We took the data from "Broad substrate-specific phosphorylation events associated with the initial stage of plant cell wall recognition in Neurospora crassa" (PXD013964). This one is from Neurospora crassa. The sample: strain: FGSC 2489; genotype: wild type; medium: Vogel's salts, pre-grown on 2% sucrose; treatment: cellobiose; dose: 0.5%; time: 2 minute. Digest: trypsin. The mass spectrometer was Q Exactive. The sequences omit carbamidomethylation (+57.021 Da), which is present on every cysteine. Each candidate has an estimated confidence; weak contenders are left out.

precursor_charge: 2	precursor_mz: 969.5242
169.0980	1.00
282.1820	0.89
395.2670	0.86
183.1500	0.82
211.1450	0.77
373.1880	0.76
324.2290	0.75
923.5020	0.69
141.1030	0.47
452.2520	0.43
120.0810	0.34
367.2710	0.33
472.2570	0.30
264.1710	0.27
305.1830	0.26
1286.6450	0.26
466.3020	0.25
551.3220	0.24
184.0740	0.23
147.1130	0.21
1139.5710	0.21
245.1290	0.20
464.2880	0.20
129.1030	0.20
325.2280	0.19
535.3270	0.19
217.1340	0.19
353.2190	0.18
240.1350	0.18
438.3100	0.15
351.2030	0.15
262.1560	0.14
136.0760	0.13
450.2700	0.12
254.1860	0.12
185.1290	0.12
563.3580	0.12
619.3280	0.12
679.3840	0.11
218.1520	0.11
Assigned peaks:
y1 147.1130
y2 218.1520
y3 305.1830
y4 452.2520
y5 551.3220
y6 679.3840
y8 923.5020
y10 1139.5710
y11 1286.6450
b2 169.0980
b3 282.1820
b4 395.2670
b5 466.3020
y1-H2O 129.1030
b3-H2O 264.1710
b6-H2O 535.3270
a2 141.1030
a3 254.1860
a4 367.2710
a5 438.3100
int. PI-CO 183.1500
int. LA 185.1290
int. PI 211.1450
int. PF-CO 217.1340
int. PF 245.1290
int. PIL 324.2290
int. PFQ 373.1880
int. PFQV 472.2570
int. PFQVF 619.3280
F immonium 120.0810
Call: APILASVFSEPFQVFSAK (99%)
PTMs: none | Formula: C93H140N20O25 | Calculated monoisotopic mass: 1937.0299 Da | Precursor error: +2.1 ppm | Bond coverage: 13 of 17 | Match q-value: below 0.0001 | Protein: Velvet domain-containing protein (NCU02775, Q7SE19) | Position in protein: 413-430 | Neutral mass: 1937.034 Da | Residues whose order the peaks leave open: A1-P2, S6-V7, S9-E10, P11-F12